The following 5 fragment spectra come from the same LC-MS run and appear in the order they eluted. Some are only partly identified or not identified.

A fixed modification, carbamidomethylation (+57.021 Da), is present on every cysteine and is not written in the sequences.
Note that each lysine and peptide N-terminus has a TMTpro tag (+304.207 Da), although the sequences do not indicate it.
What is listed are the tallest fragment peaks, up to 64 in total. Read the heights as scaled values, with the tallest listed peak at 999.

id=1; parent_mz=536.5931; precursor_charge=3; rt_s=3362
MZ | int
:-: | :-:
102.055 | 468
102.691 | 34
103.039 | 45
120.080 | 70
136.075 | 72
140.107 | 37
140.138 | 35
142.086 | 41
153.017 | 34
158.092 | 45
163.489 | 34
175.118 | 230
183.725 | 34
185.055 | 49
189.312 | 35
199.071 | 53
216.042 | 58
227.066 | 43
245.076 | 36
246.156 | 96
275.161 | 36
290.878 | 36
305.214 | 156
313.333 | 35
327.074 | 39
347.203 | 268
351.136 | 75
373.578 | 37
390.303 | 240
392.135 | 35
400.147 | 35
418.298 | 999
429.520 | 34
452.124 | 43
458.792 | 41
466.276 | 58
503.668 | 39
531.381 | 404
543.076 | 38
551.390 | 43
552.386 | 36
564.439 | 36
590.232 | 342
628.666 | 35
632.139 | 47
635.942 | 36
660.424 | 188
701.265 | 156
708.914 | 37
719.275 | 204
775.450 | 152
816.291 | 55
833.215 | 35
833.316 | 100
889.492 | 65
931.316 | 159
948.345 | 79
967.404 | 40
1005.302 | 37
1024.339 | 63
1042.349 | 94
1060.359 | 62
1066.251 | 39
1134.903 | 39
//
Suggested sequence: LIEDNEY[Phospho]TAR (confidence 0.99)
Backbone bonds with an ion: 9 of 9
Precursor neutral mass: 1606.757 Da
Interpreted peaks: 102.055 is immonium E, 136.075 is immonium Y, 158.092 is y(1)-NH3, 175.118 is y(1), 216.042 is immonium Y(ph), 227.066 is int. ED-H2O, 245.076 is int. ED, 246.156 is y(2), 305.214 is tag ion, 347.203 is y(3), 351.136 is y(5)-H2O²⁺, 390.303 is a(1), 418.298 is b(1), 531.381 is b(2), 590.232 is y(4), 660.424 is b(3), 701.265 is y(5)-H2O, 719.275 is y(5), 775.450 is b(4), 816.291 is y(6)-NH3, 833.316 is y(6), 889.492 is b(5), 931.316 is y(7)-NH3, 948.345 is y(7), 1060.359 is y(8)-NH3

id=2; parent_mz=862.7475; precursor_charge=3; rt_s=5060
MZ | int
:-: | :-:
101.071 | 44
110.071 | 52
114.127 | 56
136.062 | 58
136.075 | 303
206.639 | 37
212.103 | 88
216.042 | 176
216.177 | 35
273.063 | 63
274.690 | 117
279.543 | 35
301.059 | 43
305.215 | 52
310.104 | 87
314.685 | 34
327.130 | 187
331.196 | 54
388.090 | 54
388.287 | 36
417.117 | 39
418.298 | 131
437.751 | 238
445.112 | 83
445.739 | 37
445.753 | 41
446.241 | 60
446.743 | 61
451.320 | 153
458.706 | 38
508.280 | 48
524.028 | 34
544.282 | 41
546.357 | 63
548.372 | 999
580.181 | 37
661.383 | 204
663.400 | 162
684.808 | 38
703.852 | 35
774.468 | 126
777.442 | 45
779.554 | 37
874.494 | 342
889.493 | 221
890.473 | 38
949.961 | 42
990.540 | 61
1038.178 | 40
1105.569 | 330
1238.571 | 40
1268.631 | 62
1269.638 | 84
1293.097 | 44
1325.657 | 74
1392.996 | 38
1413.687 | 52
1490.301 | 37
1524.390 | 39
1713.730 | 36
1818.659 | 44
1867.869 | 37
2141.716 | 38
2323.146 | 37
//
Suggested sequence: LQDLDTDYGSGY[Phospho]PNDPK (confidence 0.85); alternatively LQDLDTDYGS[Phospho]GYPNDPK (confidence 0.15)
Too few site-determining ions to place the modification firmly.
Backbone bonds with an ion: 14 of 16
Protein's organism: Homo sapiens
Precursor neutral mass: 2585.221 Da
Interpreted peaks (first sequence): 101.071 is immonium Q, 136.075 is immonium Y, 212.103 is int. PN, 216.042 is immonium Y(ph), 273.063 is int. GY[Phospho]-CO, 274.690 is y(2)²⁺, 301.059 is int. GY[Phospho], 305.215 is tag ion, 327.130 is int. PND, 388.090 is int. SGY[Phospho], 418.298 is b(1), 437.751 is y(5)²⁺, 445.112 is int. GSGY[Phospho], 451.320 is y(1), 546.357 is b(2), 548.372 is y(2), 661.383 is b(3), 663.400 is y(3), 774.468 is b(4), 777.442 is y(4), 874.494 is y(5), 889.493 is b(5), 990.540 is b(6), 1105.569 is b(7), 1268.631 is b(8), 1269.638 is b(8) isotope, 1325.657 is b(9)

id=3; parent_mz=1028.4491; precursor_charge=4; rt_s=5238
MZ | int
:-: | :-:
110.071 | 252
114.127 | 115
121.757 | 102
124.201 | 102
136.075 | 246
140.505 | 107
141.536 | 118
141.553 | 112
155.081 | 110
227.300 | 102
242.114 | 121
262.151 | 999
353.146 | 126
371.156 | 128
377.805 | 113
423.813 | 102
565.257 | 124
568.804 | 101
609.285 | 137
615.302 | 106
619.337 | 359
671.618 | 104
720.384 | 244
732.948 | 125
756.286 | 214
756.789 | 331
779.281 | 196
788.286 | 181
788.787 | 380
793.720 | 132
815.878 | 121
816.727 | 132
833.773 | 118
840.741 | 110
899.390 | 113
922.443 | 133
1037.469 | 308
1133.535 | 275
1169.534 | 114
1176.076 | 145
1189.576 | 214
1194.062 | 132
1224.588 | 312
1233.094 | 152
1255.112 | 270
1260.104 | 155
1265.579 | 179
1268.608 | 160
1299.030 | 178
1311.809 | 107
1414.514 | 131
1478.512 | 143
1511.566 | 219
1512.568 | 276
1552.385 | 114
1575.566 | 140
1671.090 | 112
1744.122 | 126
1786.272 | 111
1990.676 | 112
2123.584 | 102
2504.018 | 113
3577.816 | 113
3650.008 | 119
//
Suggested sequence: ADGATSDDLDLHDDRLSYLSAPGSEY[Phospho]SM[Oxidation]YSTDSR (confidence 0.60); alternatively ADGATSDDLDLHDDRLSYLSAPGSEYSM[Oxidation]Y[Phospho]STDSR (confidence 0.25)
Too few site-determining ions to place the modification firmly.
Protein's organism: Homo sapiens
Precursor neutral mass: 4109.767 Da
Interpreted peaks (first sequence): 110.071 is immonium H, 136.075 is immonium Y, 155.081 is int. PG, 242.114 is int. PGS, 262.151 is y(2), 371.156 is int. PGSE, 565.257 is y(5), 619.337 is b(4), 720.384 is b(5), 756.286 is y(13)-CH4SO²⁺, 756.789 is y(13)-CH4SO²⁺ isotope, 779.281 is y(13)-H2O²⁺, 788.286 is y(13)²⁺, 815.878 is b(13)²⁺, 922.443 is b(7), 1037.469 is b(8), 1189.576 is b(19)²⁺, 1224.588 is b(20)-NH3²⁺, 1233.094 is b(20)²⁺, 1260.104 is b(21)-NH3²⁺, 1265.579 is b(10), 1268.608 is b(21)²⁺, 1414.514 is y(12)-CH4SO, 1478.512 is y(12), 1511.566 is y(13)-CH4SO, 1512.568 is y(13)-CH4SO isotope, 1575.566 is y(13)

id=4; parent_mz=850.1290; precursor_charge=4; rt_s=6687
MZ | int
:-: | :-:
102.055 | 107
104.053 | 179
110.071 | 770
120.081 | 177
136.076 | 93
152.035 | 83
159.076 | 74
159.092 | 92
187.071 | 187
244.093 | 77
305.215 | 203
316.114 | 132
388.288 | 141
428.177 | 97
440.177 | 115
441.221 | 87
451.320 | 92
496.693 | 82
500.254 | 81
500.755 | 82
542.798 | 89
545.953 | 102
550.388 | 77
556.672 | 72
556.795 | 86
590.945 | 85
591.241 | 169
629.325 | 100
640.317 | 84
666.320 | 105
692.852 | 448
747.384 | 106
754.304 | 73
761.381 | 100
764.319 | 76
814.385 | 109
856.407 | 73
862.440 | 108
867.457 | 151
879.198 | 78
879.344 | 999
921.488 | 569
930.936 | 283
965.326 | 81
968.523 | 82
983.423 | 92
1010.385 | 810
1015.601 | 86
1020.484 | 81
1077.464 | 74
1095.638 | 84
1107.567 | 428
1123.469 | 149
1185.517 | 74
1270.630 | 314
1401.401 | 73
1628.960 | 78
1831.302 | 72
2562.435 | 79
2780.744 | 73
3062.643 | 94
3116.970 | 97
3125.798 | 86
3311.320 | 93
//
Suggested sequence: SY[Phospho]EDMIGEEVPSDQYYWAPLAQHER (confidence 0.90)
Backbone bonds with an ion: 10 of 24
Protein's organism: Homo sapiens
Precursor neutral mass: 3396.487 Da
Interpreted peaks: 102.055 is immonium E, 104.053 is immonium M, 110.071 is immonium H, 136.076 is immonium Y, 159.076 is int. GE-CO, 159.092 is immonium W, 187.071 is int. GE, 244.093 is int. DQ, 305.215 is tag ion, 316.114 is int. GEE, 428.177 is int. PSDQ, 441.221 is y(3), 591.241 is int. PSDQY, 640.317 is y(5), 754.304 is int. PSDQYY, 764.319 is b(3), 879.344 is b(4), 921.488 is y(8), 930.936 is y(15)²⁺, 1010.385 is b(5), 1107.567 is y(9), 1123.469 is b(6), 1270.630 is y(10)

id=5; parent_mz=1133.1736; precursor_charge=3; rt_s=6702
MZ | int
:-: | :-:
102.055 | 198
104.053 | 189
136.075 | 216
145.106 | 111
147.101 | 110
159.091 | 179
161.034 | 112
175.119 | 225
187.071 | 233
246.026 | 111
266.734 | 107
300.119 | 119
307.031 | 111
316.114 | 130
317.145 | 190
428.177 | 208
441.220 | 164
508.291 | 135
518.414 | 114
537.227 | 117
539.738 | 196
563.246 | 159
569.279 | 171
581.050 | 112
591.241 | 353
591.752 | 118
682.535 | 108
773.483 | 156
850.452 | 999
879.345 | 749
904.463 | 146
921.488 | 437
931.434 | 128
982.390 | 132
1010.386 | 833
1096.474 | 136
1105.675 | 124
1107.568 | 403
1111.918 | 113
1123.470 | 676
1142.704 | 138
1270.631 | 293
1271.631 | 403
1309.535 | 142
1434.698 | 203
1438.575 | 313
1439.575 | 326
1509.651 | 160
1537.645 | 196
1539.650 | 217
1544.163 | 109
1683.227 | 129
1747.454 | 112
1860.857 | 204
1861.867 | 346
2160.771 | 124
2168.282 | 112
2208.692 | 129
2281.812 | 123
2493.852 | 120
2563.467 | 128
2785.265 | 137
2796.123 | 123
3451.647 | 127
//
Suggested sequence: SY[Phospho]EDMIGEEVPSDQYYWAPLAQHER (confidence 0.99)
Backbone bonds with an ion: 13 of 24
Protein's organism: Homo sapiens
Precursor neutral mass: 3396.499 Da
Interpreted peaks: 102.055 is immonium E, 104.053 is immonium M, 136.075 is immonium Y, 159.091 is immonium W, 175.119 is y(1), 187.071 is int. GE, 300.119 is int. PSD, 316.114 is int. GEE, 428.177 is int. PSDQ, 441.220 is y(3), 569.279 is y(4), 591.241 is int. PSDQY, 850.452 is y(7), 879.345 is b(4), 904.463 is y(8)-NH3, 921.488 is y(8), 982.390 is a(5), 1010.386 is b(5), 1107.568 is y(9), 1123.470 is b(6), 1270.631 is y(10), 1271.631 is y(10) isotope, 1309.535 is b(8), 1438.575 is b(9), 1439.575 is b(9) isotope, 1509.651 is a(10), 1537.645 is b(10), 1860.857 is y(15), 1861.867 is y(15) isotope

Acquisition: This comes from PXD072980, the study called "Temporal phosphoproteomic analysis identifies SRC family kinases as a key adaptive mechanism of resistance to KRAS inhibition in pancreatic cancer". Sample origin: Homo sapiens. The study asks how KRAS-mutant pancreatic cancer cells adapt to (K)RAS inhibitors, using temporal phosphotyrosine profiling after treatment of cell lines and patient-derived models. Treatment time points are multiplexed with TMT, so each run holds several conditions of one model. Sample conditions: strain: SU.86.86; material: pancreatic cancer cells. Proteins were digested with trypsin. The mass spectrometer used was Orbitrap Exploris 480, with HCD as the fragmentation method.